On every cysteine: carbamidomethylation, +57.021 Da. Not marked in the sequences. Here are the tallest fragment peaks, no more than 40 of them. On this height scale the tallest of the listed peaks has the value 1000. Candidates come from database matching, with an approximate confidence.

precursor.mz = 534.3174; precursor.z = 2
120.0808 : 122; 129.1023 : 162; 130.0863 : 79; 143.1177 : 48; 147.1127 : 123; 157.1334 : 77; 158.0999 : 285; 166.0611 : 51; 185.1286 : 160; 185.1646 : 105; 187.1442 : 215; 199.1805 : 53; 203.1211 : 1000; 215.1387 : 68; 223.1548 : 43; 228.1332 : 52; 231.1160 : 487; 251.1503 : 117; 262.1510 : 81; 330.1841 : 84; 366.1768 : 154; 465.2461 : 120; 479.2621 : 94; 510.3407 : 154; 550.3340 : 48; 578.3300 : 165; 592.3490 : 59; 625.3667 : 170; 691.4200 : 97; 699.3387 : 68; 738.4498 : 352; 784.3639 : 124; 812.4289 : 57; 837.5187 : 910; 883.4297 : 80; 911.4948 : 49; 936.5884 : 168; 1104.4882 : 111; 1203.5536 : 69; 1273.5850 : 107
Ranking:
1. MVVIDHILK | high, 99%
Modified residues: none
Elemental formula: C49H86N12O12S
Error: -0.6 ppm
Matched intensity: 64%
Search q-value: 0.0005
Protein match: ADF-H domain-containing protein (NEMVEDRAFT_v1g227079, A7SDL8)
Position in protein: 39-47
Neutral mass: 1066.620 Da
Residues the ladder does not order: H6-L8
Fragment matches:
147.11  y1+
510.34  y4+
625.37  y5+
738.45  y6+
837.52  y7+
936.59  y8+
231.12  b2+
330.18  b3+
129.10  y1-H2O+
130.09  y1-NH3+
203.12  a2+
223.15  internal-HI-CO
251.15  internal-HI
366.18  internal-IDH
465.25  internal-VIDH
479.26  internal-IDHI

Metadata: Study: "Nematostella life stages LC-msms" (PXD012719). Sample from Nematostella vectensis. Proteins were proteolysed with trypsin. The measurements were made on Q Exactive. Charge deconvolution was applied to those fragments whose charge was readable.